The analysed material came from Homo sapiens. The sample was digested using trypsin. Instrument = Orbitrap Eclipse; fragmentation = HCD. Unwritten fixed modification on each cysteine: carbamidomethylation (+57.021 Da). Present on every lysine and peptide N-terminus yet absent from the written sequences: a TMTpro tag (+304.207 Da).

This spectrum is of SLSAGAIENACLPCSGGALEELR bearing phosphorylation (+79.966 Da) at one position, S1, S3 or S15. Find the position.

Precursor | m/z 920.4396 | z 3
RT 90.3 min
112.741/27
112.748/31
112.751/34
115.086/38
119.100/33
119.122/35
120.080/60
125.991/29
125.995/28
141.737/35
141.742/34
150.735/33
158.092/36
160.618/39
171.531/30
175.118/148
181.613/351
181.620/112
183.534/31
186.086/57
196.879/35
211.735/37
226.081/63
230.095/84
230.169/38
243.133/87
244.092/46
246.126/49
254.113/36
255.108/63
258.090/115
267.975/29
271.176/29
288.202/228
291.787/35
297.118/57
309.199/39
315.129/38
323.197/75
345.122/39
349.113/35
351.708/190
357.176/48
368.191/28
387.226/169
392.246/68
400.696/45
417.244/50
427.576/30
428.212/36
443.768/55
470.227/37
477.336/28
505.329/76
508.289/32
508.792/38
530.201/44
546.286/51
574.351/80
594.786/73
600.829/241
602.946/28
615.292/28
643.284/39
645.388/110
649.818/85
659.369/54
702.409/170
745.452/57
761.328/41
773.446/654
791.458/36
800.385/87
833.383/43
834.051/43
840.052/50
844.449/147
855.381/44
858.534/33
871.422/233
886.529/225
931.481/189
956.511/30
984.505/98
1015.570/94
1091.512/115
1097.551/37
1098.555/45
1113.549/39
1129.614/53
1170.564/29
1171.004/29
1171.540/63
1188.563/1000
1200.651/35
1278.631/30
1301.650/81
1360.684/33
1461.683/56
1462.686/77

The site turns out to be S3: SLS(ph)AGAIENACLPCSGGALEELR. When tested against b(1) at 392.246 and b(2) at 505.329, the placement at S3 holds and the placement at S1 does not. b(6) at 871.422, y(9) at 931.481 and y(11) at 1188.563 can be explained by S3 but not by S15.

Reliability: 0.99
Peaks accounted for:
158.092: y(1)-NH3
175.118: y(1)
186.086: internal NA
226.081: internal EN-H2O
230.095: internal PC-CO
243.133: internal IE
244.092: internal EN
258.090: internal PC
271.176: y(2)-NH3
288.202: y(2)
297.118: internal ENA-H2O
315.129: internal ENA
345.122: internal PCS
357.176: internal IEN
392.246: b(1)
417.244: y(3)
428.212: internal AIEN
477.336: a(2)
505.329: b(2)
530.201: internal PCSGGA
546.286: y(4)
574.351: b(3)-H3PO4
594.786: y(11) 2+
645.388: b(4)-H3PO4
659.369: y(5)
702.409: b(5)-H3PO4
773.446: b(6)-H3PO4
800.385: b(5)
844.449: y(8)
871.422: b(6)
886.529: b(7)-H3PO4
931.481: y(9)
956.511: a(7)
984.505: b(7)
1015.570: b(8)-H3PO4
1091.512: y(10)
1113.549: b(8)
1129.614: b(9)-H3PO4
1171.540: y(11)-NH3
1188.563: y(11)
1200.651: b(10)-H3PO4
1301.650: y(12)
1360.684: b(11)-H3PO4
1461.683: y(13)
1462.686: y(13) isotope